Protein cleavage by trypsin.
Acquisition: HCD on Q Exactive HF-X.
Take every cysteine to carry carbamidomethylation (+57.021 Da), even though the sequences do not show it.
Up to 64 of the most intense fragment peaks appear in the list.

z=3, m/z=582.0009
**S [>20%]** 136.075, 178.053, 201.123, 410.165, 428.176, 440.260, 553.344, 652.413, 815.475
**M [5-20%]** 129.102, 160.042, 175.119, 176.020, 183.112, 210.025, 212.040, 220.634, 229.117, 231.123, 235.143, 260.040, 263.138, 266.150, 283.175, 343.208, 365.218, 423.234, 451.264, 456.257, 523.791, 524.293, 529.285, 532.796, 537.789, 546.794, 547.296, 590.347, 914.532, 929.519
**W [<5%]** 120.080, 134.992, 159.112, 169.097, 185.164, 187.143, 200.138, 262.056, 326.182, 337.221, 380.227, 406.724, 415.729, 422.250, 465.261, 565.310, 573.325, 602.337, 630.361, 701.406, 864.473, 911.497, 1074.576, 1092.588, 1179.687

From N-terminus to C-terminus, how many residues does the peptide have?
16 amino acid residues.

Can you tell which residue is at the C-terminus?
Residue: arginine (R).

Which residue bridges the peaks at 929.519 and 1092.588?
The gap is 163.069, which matches tyrosine (Y), residue mass 163.063.

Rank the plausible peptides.
EVAKHPPAVYVLPPAR
Match probability: 0.99

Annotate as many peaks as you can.
imm Y 136.08, int. PA 169.10, y1 175.12, int. AK 200.14, a2 201.12, y4(2+) 220.63, b2 229.12, int. VY-CO 235.14, int. VY 263.14, int. PPA 266.15, y3-NH3 326.18, y3 343.21, int. PPAV 365.22, b8-H2O(2+) 406.72, b8(2+) 415.73, y4-H2O 422.25, y4-NH3 423.23, y4 440.26, b9-H2O(2+) 456.26, b9(2+) 465.26, b10-H2O(2+) 537.79, b10(2+) 546.79, b5-H2O 547.30, y5 553.34, b5 565.31, y11(2+) 590.35, y6 652.41, y7 815.48, b9 929.52, b10-H2O 1074.58, b10 1092.59, y11 1179.69

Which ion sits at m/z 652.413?
What appears at m/z 652.413 is y6, namely the last 6 residues (VLPPAR), charge 1+.

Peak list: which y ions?
y1, y3, y4, y5, y6, y7 and y11.

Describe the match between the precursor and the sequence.
The calculated m/z comes out at 582.0017, for an error of -1.3 ppm.